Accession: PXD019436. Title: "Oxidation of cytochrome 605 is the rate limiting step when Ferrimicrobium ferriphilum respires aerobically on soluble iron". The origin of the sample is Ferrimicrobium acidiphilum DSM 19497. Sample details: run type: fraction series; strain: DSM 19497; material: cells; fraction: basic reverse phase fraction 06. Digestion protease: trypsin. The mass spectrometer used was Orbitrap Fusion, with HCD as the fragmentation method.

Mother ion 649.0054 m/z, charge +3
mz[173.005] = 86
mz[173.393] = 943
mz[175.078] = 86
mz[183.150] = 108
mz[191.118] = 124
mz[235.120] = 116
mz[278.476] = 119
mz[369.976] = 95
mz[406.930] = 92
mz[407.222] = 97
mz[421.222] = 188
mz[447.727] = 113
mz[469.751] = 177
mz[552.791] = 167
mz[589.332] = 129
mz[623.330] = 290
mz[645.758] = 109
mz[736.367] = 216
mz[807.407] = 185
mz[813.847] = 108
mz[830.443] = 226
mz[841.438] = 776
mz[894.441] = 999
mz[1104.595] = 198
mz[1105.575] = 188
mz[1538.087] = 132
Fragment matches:
  589.33 y5
  736.37 y6
  807.41 y7
  894.44 y8
  447.73 y8++
  552.79 y10++
  841.44 b7
  421.22 b7++
  469.75 b8++
  830.44 y8-CH4SO
  191.12 a2
  235.12 int. PH
  623.33 int. PHIFQ
Sequence: AFPHIFQPLSAM(+15.99)NSQIK
Estimated probability: 90%
Next best: n/a
PTMs: oxidation on M12
Error: +0.8 ppm
Cleavages seen: 6 of 16
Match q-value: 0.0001
Source protein: Uncharacterized protein (FEAC_18960, A0A0D8FVY4)
Position in protein: 647-663
Organism: Ferrimicrobium acidiphilum
Measured neutral mass: 1943.994 Da
Residues the ladder does not order: A1-Q7, N13-K17